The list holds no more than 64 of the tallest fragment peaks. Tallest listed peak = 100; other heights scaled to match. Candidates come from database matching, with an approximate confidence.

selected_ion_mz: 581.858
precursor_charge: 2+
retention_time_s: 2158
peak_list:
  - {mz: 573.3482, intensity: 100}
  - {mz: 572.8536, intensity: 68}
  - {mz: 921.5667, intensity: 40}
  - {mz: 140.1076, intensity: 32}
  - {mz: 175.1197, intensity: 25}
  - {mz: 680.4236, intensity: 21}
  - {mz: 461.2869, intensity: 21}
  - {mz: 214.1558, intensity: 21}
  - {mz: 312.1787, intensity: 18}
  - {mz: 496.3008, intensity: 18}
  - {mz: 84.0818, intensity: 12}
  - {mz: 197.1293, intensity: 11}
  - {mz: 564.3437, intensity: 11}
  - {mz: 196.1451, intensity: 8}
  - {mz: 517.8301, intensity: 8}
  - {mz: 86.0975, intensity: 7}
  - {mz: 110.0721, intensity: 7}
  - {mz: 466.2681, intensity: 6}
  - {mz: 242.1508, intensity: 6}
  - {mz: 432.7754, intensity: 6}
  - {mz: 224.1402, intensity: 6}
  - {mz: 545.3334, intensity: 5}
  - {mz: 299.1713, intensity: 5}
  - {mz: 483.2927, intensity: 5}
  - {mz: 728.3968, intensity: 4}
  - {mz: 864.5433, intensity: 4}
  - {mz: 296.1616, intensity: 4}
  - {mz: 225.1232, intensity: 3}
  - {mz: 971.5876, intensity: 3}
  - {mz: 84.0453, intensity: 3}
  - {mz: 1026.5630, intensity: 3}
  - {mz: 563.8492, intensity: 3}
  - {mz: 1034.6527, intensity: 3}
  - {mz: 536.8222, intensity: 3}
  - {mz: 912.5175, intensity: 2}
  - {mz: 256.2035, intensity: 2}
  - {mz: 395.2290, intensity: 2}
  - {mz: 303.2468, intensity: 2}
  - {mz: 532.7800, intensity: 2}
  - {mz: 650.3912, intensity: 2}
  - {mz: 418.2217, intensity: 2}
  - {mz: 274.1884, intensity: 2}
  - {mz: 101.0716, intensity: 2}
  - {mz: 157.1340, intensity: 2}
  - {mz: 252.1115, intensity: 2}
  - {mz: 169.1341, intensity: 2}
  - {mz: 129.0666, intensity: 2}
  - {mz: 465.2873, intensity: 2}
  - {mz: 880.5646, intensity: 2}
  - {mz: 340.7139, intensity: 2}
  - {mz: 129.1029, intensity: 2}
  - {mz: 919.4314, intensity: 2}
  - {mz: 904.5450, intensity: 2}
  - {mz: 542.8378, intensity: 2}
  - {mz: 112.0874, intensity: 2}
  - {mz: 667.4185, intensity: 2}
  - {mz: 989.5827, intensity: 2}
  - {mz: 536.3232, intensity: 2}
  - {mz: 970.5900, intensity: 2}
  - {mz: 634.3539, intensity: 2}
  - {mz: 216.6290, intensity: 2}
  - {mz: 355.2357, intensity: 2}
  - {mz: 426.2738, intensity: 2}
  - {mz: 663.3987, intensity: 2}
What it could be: {"QLGK[+56.0262]AHLK[+56.0262]R": "toss-up, 60%", "QLGK[+56.0262]ALHK[+56.0262]R": "long shot, 30%"}
The peaks leave doubt about the order of one residue pair.
Observed mass: 1161.701 Da
Labelled peaks under the best match: 84.0453 -> imm. Q-NH3, 86.0975 -> imm. L/I, 101.0716 -> a1, 110.0721 -> imm. H, 112.0874 -> imm. R-NH3, 175.1197 -> y1, 214.1558 -> a2, 224.1402 -> b2-H2O, 225.1232 -> b2-NH3, 242.1508 -> b2, 299.1713 -> b3, 340.7139 -> y5++, 355.2357 -> LGK[+56.0262] internal, 426.2738 -> LGK[+56.0262]A internal, 432.7754 -> y6++, 461.2869 -> y7++, 465.2873 -> b4-H2O, 466.2681 -> b4-NH3, 483.2927 -> b4, 517.8301 -> y8++, 536.3232 -> b5-H2O, 572.8536 -> precursor-H2O++, 573.3482 -> precursor-NH3++, 663.3987 -> y5-NH3, 680.4236 -> y5, 864.5433 -> y6, 904.5450 -> y7-NH3, 921.5667 -> y7, 970.5900 -> b8-H2O, 1034.6527 -> y8

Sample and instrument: Biological source: Homo sapiens. The sample: strain: U2OS; material: cells (histone gel bands from total extract). The proteins underwent trypsin digestion. Measured on Q Exactive HF (HCD).